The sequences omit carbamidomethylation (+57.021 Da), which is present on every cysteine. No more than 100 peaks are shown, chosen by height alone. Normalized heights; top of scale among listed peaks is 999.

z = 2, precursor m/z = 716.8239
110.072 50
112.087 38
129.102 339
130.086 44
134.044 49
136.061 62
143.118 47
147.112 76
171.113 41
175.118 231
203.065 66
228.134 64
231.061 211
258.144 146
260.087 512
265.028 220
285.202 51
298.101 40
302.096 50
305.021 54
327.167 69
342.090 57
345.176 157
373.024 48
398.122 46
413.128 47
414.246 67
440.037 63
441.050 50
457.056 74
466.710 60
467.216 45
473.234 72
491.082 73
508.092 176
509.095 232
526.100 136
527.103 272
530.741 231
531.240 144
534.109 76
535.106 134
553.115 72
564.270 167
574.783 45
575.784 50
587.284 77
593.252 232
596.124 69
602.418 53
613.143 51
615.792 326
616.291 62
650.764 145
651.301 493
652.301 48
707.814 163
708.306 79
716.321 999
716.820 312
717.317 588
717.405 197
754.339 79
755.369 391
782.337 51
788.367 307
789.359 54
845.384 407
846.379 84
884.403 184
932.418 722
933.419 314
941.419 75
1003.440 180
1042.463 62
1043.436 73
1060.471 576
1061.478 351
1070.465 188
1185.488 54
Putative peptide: SDGLGASGHSSSTNR
Chance of being right: 0.99
Modified residues: none | Calculated mass: 1431.6338 Da | Precursor mass error: -0.4 ppm | Intensity explained: 48% | Bonds covered: 11 of 14 | Residues whose order the peaks leave open: S1-D2, T13-N14
Peak annotations:
m/z 175.12: y(1)
m/z 564.27: y(5)
m/z 651.30: y(6)
m/z 788.37: y(7)
m/z 845.38: y(8)
m/z 932.42: y(9)
m/z 466.71: y(9)(2+)
m/z 1003.44: y(10)
m/z 1060.47: y(11)
m/z 530.74: y(11)(2+)
m/z 587.28: y(12)(2+)
m/z 615.79: y(13)(2+)
m/z 203.07: b(2)
m/z 260.09: b(3)
m/z 782.34: b(9)
m/z 1043.44: b(12)
m/z 1042.46: y(11)-H2O
m/z 707.81: p-H2O(2+)
m/z 708.31: p-NH3(2+)
m/z 716.82: p(2+)
m/z 143.12: int. GL-CO
m/z 171.11: int. GL
m/z 228.13: int. GLG
m/z 110.07: immonium H
m/z 112.09: immonium R-NH3
m/z 467.22: y(9)(2+) M+1
m/z 531.24: y(11)(2+) M+1
m/z 616.29: y(13)(2+) M+1
m/z 652.30: y(6) M+1
m/z 933.42: y(9) M+1
m/z 1061.48: y(11) M+1
Likely also present: KREPEDEGEDDD/2 at m/z 717.29, with y(1) 134.04, b(2) 285.20, b(3) 414.25, b(6) 755.37, b(7) 884.40, b(9) 1070.47

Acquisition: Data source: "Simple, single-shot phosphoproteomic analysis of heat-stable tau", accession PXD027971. Species in the dataset: Macaca mulatta and Rattus norvegicus. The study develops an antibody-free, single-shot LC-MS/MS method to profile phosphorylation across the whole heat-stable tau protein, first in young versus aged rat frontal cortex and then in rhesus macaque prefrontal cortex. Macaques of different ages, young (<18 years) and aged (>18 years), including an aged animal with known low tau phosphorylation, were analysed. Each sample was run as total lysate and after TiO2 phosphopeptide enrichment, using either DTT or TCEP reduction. Recorded for this sample: material: dorsolateral prefrontal cortex; time: 15.5 years of age; age group: young; extract: heat-stable fraction, total lysate (unenriched). Digestion was done with trypsin. Mass spectrometer: Q Exactive.